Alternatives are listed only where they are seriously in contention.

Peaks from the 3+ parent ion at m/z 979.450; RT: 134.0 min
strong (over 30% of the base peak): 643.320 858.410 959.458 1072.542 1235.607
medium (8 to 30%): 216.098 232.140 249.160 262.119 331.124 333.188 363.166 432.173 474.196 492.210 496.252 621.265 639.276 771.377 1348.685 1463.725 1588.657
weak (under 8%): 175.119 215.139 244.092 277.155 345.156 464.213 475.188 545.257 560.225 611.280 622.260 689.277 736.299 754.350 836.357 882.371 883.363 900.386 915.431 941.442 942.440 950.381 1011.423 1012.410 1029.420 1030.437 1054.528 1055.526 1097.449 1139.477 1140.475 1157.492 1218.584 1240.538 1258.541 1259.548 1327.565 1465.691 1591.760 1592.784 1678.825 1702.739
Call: FNTEFGGFEGATSGADLYLTSQFYTGR 99%
Mods: none | Chemical formula: C133H186N32O44 | Calculated monoisotopic mass: 2935.3301 Da | Share of listed intensity explained: 90% | Bonds covered: 20 of 26 | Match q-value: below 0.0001 | Source protein: Porin (B9G79_16030, A0A1Z3NC01) | Residues: 107-133 | Species: Bdellovibrio bacteriovorus | Measured neutral mass: 2935.328 Da
Ions assigned:
- y(1), 175.12
- y(2), 232.14
- y(3), 333.19
- y(4), 496.25
- y(5), 643.32
- y(6), 771.38
- y(7), 858.41
- y(8), 959.46
- y(9), 1072.54
- y(10), 1235.61
- y(11), 1348.69
- y(12), 1463.73
- y(14), 1591.76
- b(2), 262.12
- b(3), 363.17
- b(4), 492.21
- b(5), 639.28
- b(8), 900.39
- b(11), 1157.49
- b(12), 1258.54
- b(16), 1588.66
- y(6)-NH3, 754.35
- y(8)-H2O, 941.44
- y(8)-NH3, 942.44
- y(9)-H2O, 1054.53
- y(9)-NH3, 1055.53
- y(10)-NH3, 1218.58
- b(3)-H2O, 345.16
- b(4)-H2O, 474.20
- b(4)-NH3, 475.19
- b(5)-H2O, 621.27
- b(7)-NH3, 736.30
- b(8)-H2O, 882.37
- b(8)-NH3, 883.36
- b(9)-H2O, 1011.42
- b(9)-NH3, 1012.41
- b(11)-H2O, 1139.48
- b(12)-H2O, 1240.54
- b(13)-H2O, 1327.57
- a(4), 464.21
- a(5), 611.28
- internal LT, 215.14
- internal NT, 216.10
- internal GAD, 244.09
- internal LY-CO, 249.16
- internal LY, 277.16
- internal SGAD, 331.12
- b(11)-H2O isotope, 1140.48
- b(12) isotope, 1259.55

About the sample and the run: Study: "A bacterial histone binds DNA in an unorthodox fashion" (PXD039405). Recorded for this sample: organism: Bdellovibrio bacteriovorus; material: cells; extract: whole cell extract; method: Q Exactive, HCD, 120 min gradient. The enzyme used for digestion was trypsin. Note that fragmentation was by HCD.